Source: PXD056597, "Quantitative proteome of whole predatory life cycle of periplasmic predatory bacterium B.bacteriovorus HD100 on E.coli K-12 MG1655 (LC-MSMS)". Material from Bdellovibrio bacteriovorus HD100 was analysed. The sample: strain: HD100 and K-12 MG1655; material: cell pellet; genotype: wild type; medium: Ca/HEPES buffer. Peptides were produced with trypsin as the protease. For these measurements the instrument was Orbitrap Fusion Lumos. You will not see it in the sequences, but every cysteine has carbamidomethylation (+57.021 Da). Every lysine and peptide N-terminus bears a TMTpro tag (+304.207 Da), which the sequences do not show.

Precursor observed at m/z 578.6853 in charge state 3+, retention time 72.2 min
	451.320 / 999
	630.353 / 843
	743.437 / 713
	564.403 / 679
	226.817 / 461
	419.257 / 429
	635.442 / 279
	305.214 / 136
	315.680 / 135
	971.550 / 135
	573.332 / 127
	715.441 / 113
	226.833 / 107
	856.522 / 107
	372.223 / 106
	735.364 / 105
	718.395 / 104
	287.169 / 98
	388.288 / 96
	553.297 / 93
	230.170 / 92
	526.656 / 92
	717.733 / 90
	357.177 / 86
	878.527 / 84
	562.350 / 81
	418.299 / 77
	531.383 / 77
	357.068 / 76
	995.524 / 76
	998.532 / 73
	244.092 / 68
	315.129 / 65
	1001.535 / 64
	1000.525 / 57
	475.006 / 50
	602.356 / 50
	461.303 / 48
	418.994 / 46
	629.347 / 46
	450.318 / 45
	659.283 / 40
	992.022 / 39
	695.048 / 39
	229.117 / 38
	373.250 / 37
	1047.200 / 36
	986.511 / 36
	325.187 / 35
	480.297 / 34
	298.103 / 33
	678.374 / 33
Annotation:
- y1, 451.320
- y2, 564.403
- y3, 635.442
- y5, 878.527
- b1, 419.257
- b3, 573.332
- b4, 630.353
- b5, 743.437
- b6, 856.522
- b7, 971.550
- a4, 602.356
- a5, 715.441
- LD internal, 229.117
- DQ internal, 244.092
- DQA internal, 315.129
- PGGL internal, 325.187
- LDQ internal, 357.177
- PGGLLD internal, 553.297
- cleaved tag, 305.214
Ranked matches: {"NPGGLLDQAIK": "99%"}
PTMs: only the fixed ones
Mass error: +0.5 ppm
Backbone bonds with an ion: 9 of 10
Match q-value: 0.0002
Taxon: Bdellovibrio bacteriovorus
Measured neutral mass: 1733.034 Da
Order taken from the database: P2-G3